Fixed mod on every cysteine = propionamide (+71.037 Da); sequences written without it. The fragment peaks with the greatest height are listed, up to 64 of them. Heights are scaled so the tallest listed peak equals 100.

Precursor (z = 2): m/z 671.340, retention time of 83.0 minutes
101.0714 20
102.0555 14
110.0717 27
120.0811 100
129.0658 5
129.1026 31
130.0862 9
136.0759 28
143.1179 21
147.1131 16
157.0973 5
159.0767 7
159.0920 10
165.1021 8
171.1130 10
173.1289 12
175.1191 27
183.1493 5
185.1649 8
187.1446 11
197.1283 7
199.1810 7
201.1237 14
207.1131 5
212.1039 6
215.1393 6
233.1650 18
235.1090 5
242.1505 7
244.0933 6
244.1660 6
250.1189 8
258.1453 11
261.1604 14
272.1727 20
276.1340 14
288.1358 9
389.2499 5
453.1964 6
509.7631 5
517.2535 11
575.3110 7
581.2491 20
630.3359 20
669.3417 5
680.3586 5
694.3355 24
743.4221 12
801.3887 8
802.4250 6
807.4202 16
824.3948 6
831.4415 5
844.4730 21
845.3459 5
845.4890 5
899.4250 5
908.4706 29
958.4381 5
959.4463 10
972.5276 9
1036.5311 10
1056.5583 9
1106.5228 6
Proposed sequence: ASFQTLIQMM[Oxidation]R
Confidence: 0.50
Competing matches: ASFQTLIQM[Oxidation]MR (0.45)
The doubt is over which residue is modified.
Protein: Inositol 1,4,5-trisphosphate-gated calcium channel ITPR1 (ITPR1, Q14643)
Observed mass: 1340.665 Da
What each peak is for the leading candidate: 101.0714 [immonium Q]; 120.0811 [immonium F]; 159.0767 [b2]; 175.1191 [y1]; 288.1358 [b3-H2O]; 453.1964 [y3]; 509.7631 [y8-H2O 2+]; 517.2535 [y4-CH4SO]; 581.2491 [y4]; 630.3359 [y5-CH4SO]; 694.3355 [y5]; 743.4221 [y6-CH4SO]; 807.4202 [y6]; 844.4730 [y7-CH4SO]; 908.4706 [y7]; 972.5276 [y8-CH4SO]; 1036.5311 [y8]

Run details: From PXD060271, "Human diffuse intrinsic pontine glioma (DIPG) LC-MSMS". Sample species: Homo sapiens. Proteolysis: trypsin. Fragmentation by HCD; spectra measured on Q Exactive HF.